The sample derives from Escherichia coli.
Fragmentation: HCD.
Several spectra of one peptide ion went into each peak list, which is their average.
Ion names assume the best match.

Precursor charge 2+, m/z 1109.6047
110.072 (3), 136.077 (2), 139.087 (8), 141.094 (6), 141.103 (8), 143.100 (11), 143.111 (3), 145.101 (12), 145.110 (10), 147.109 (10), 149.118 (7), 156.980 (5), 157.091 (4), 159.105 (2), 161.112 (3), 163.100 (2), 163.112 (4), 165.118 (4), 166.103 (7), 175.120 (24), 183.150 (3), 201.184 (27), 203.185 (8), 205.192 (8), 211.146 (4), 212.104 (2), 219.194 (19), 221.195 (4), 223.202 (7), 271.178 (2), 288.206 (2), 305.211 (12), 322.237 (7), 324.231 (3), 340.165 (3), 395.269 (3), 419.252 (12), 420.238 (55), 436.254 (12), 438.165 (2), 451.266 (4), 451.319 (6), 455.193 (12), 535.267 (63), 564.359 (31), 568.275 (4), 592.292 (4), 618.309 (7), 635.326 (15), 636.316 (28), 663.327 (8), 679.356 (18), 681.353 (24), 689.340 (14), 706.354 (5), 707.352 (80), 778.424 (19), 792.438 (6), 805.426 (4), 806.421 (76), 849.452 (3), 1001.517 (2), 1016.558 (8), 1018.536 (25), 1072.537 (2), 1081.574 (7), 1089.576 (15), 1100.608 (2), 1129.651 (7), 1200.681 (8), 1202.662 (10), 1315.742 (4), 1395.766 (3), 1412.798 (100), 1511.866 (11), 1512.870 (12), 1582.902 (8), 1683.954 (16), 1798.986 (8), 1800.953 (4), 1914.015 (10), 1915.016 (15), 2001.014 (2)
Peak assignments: 175.120 is y1, 288.206 is y2, 451.266 is y3, 564.359 is y4, 1018.536 is y8, 1089.576 is y9, 1202.662 is y10, 1315.742 is y11, 1412.798 is y12, 1511.866 is y13, 1582.902 is y14, 1683.954 is y15, 1798.986 is y16, 420.238 is b1, 535.267 is b2, 636.316 is b3, 707.352 is b4, 806.421 is b5, 1016.558 is b7, 1129.651 is b8, 1200.681 is b9, 271.178 is y2-NH3, 1001.517 is y8-NH3, 1072.537 is y9-NH3, 1395.766 is y12-NH3, 618.309 is b3-H2O, 689.340 is b4-H2O, 1914.015 is b15-NH3, 679.356 is a4, 778.424 is a5, 1100.608 is precursor-H2O++, 183.150 is PL-CO internal, 211.146 is PL internal, 212.104 is PN internal, 324.231 is PLL internal, 340.165 is PNQ internal, 395.269 is PLLA internal, 455.193 is PNQD internal, 568.275 is PNQDI internal, 136.077 is Y immonium, 305.211 is tag ion, 1512.870 is y13 iso1, 1915.016 is b15-NH3 iso1
Candidates, best first:
1. (itraq8)-DDTAVPLLAPNQDIYLR: 99%
Modified residues: an iTRAQ 8-plex tag on the N-terminus
Theoretical neutral mass: 2217.1948 Da
Protein's organism: Escherichia coli
Stretches of unproven order: P10-D13